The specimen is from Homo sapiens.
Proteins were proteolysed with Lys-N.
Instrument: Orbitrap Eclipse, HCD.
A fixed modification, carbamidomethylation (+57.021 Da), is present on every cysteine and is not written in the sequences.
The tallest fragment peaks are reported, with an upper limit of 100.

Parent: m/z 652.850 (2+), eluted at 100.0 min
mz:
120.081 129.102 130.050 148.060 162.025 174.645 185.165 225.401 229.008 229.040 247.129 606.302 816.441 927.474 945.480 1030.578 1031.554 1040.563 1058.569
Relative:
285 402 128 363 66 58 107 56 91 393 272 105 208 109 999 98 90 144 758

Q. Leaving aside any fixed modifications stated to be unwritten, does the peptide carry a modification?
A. No, nothing to report.

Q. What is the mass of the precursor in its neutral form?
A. 1303.685 Da, the result of (m/z minus 1.00728) times 2.

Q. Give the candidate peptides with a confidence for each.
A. {"KSFWGPLELVE": "secure, 99%"}

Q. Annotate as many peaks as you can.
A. 120.081 (Imm-F), 130.050 (y1-H2O), 148.060 (y1), 247.129 (y2), 606.302 (b5), 816.441 (b7), 927.474 (b8-H2O), 945.480 (b8), 1040.563 (b9-H2O), 1058.569 (b9)

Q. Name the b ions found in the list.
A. b5, b7, b8 and b9.

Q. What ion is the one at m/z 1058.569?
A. m/z 1058.569 is assigned as b9, that is, the first 9 residues (KSFWGPLEL), charge 1+.

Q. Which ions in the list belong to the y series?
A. y1 and y2.